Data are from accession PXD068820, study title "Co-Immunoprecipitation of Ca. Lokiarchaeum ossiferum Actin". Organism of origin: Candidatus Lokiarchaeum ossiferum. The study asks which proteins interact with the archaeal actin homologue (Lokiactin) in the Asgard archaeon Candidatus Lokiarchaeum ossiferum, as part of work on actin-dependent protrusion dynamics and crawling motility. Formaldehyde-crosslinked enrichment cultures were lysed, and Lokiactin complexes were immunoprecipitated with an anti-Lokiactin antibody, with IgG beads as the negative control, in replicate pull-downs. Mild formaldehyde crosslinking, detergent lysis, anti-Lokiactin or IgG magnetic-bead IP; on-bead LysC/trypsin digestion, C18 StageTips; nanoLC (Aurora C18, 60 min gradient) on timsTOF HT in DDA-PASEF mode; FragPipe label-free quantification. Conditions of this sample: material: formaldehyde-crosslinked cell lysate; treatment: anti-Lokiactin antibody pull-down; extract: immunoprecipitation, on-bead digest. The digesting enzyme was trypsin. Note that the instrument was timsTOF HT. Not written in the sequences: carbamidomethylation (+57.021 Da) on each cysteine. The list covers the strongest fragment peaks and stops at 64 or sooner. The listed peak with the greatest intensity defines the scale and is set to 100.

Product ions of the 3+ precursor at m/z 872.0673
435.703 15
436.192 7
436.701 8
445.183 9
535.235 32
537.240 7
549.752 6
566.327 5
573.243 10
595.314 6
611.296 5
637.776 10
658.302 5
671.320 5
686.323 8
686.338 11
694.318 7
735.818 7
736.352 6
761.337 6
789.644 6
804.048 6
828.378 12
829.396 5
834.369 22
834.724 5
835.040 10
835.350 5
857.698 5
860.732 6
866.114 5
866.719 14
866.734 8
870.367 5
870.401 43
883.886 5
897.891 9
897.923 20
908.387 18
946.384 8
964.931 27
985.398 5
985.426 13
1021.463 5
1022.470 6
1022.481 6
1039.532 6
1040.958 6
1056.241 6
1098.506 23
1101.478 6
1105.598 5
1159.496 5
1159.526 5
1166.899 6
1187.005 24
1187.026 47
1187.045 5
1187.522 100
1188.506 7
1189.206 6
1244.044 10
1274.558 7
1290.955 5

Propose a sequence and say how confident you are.
IQGNCIICGEEIELDPTHPMCK
Assignment confidence: very high, 99%

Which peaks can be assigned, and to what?
- y7++, 435.703
- int. GNCI, 445.183
- y4+, 535.235
- y9++, 549.752
- b5+, 573.243
- b6+, 686.323
- y14++, 828.378
- y21+++, 834.369
- y7+, 870.401
- y15++, 908.387
- y16++, 964.931
- y8+, 985.426
- y17++, 1021.463
- y9+, 1098.506
- y18++, 1101.478
- y20++, 1187.026
- y20++ M+1, 1187.522
- b11+, 1274.558